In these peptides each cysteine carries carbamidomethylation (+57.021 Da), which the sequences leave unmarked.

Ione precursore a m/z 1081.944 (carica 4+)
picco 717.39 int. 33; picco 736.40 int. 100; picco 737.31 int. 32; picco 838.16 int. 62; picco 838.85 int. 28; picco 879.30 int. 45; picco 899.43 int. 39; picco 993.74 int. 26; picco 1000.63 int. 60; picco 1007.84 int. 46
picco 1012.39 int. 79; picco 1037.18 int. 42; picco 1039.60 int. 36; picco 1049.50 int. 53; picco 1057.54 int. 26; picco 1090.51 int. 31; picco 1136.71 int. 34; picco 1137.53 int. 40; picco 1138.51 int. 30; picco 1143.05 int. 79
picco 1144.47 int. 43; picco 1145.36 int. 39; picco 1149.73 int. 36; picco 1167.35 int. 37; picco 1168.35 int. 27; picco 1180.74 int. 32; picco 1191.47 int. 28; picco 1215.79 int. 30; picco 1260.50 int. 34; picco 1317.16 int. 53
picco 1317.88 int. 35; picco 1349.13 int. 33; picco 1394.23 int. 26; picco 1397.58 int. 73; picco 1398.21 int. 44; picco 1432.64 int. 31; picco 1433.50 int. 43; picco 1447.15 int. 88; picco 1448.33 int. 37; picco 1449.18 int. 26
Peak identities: 736.40 -> y6+, 737.31 -> y6+ iso1, 838.16 -> b14++, 879.30 -> b7+, 899.43 -> y7+, 993.74 -> b17++, 1000.63 -> y8+, 1037.18 -> b18++, 1057.54 -> y9+, 1144.47 -> y10+, 1145.36 -> y10+ iso1, 1180.74 -> b21++, 1260.50 -> b22++, 1317.16 -> b23++, 1432.64 -> y12+
Call: FDPCQCAPCPNNGRPTLSGTECLCVCQSGTYGENCEK at M+1
Match confidence: 0.80
Close rivals: none of these (prob. 0.20)

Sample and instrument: Sample source (organism): Homo sapiens. Recorded for this sample: material: blood plasma, immunodepleted of 14 abundant proteins. The sample was digested using trypsin. Fragment spectra were generated by CID and measured on LTQ Orbitrap Elite. The fragment scans are low resolution (about ±0.5 m/z).